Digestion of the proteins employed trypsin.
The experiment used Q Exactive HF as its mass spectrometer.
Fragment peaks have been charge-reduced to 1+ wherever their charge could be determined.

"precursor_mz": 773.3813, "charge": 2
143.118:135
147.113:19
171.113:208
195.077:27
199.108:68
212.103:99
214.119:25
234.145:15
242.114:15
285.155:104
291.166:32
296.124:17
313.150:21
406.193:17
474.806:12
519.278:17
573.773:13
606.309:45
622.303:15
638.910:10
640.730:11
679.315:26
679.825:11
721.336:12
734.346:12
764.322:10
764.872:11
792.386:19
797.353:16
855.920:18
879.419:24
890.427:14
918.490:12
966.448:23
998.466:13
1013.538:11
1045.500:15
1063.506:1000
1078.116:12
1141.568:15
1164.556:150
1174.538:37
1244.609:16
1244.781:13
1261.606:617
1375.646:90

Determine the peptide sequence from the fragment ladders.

The neutral mass of the precursor (m/z 773.3813, 2+) is 1544.748 Da.

y ions: C-terminus first, starting mass water plus a proton (19.018):
y1 147.113: +128.095 = K
y3 291.166: +144.053 = a gap that could be G + S
y4 406.193: +115.027 = D
y5 519.278: +113.085 = L/I
y6 606.309: +87.031 = S
y7 792.386: +186.077 = W
y8 879.419: +87.033 = S
y9 966.448: +87.029 = S
y10 1063.506: +97.058 = P
y11 1164.556: +101.050 = T
y12 1261.606: +97.050 = P
y13 1375.646: +114.040 = N
Step from the final y ion to the whole peptide (MH+): 170.11 = a gap that could be A + V, or G + L/I

b series from the N-terminal end, starting value H+ (1.007):
b2 171.113: +170.106 = a gap that could be A + V, or G + L/I
b3 285.155: +114.042 = N

From these steps alone: <gap 170.106>NPTPSSWSLD<gap 144.053>K. Leu and Ile weigh the same, so both are written L.

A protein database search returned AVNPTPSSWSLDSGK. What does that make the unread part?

AV accounts for the 170.106 gap (calc. 170.106).
SG accounts for the 144.053 gap (calc. 144.053).
Peptide mass: 1544.747 Da (calculated).

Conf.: high, 99%
Identified fragments:
147.113  y1 +K
291.166  y3 +SG
406.193  y4 +D
519.278  y5 +L
606.309  y6 +S
792.386  y7 +W
879.419  y8 +S
966.448  y9 +S
1063.506  y10 +P
1164.556  y11 +T
1261.606  y12 +P
1375.646  y13 +N
171.113  b2 +AV
285.155  b3 +N
1045.500  y10-H2O
573.773  y11-H2O²⁺
622.303  y12-H2O²⁺
143.118  a2
764.872  precursor-NH3²⁺
199.108  PT internal
212.103  NP internal
214.119  VN internal
313.150  NPT internal